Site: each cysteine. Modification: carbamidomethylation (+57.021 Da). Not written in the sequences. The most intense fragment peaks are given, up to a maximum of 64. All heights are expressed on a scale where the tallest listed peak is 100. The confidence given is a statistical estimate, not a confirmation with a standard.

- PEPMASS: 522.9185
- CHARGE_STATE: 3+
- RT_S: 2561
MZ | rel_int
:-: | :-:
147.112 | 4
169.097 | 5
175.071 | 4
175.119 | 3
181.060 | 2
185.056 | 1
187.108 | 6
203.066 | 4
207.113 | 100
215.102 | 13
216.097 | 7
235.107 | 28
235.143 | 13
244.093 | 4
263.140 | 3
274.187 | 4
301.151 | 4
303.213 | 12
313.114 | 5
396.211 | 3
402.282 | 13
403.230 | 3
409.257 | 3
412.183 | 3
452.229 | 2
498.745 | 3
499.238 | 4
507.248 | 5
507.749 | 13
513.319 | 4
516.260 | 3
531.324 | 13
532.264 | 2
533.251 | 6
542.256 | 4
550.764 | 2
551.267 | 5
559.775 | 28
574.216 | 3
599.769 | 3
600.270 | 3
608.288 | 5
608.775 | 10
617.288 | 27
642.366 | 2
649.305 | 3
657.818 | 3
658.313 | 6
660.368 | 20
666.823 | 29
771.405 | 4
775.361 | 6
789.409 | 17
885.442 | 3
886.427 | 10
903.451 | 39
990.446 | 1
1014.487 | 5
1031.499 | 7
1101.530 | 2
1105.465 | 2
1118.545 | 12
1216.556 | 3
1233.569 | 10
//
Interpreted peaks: y1 at 147.112, y2 at 303.213, y3 at 402.282, y4 at 531.324, y5 at 660.368, y6 at 789.409, y7 at 903.451, y7^2+ at 452.229, y8^2+ at 516.260, y9 at 1118.545, y9^2+ at 559.775, y10 at 1233.569, y10^2+ at 617.288, y11^2+ at 666.823, y12^3+ at 499.238, b2 at 235.107, y6-18 at 771.405, y7-18 at 885.442, y7-17 at 886.427, y8-17 at 1014.487, y8-18^2+ at 507.248, y8-17^2+ at 507.749, y9-18^2+ at 550.764, y9-17^2+ at 551.267, y10-18^2+ at 608.288, y10-17^2+ at 608.775, y11-18^2+ at 657.818, y11-17^2+ at 658.313, a2 at 207.113, internal-DS-28 at 175.071, internal-DS-18 at 185.056, internal-VD-28 at 187.108, internal-DS at 203.066, internal-VD at 215.102, internal-SQ at 216.097, internal-YV-28 at 235.143, internal-NE at 244.093, internal-YV at 263.140
Best candidate: AYVDSQNEEEVRK [high, 99%]
Mods: none | Chemical formula: C65H103N19O26 | Mass error: +1.0 ppm | Share of listed intensity explained: 85% | Cleavages seen: 12 of 12 | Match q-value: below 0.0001 | Protein match: Glutamine--tRNA ligase (glnS, A0A1Z3N9S1) | Order not shown by the fragments: none

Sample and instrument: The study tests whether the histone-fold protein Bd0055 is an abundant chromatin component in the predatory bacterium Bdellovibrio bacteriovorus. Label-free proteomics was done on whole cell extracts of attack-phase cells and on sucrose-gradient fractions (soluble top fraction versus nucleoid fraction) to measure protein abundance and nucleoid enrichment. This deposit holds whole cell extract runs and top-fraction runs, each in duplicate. Proteolysis: trypsin. Acquired with HCD fragmentation.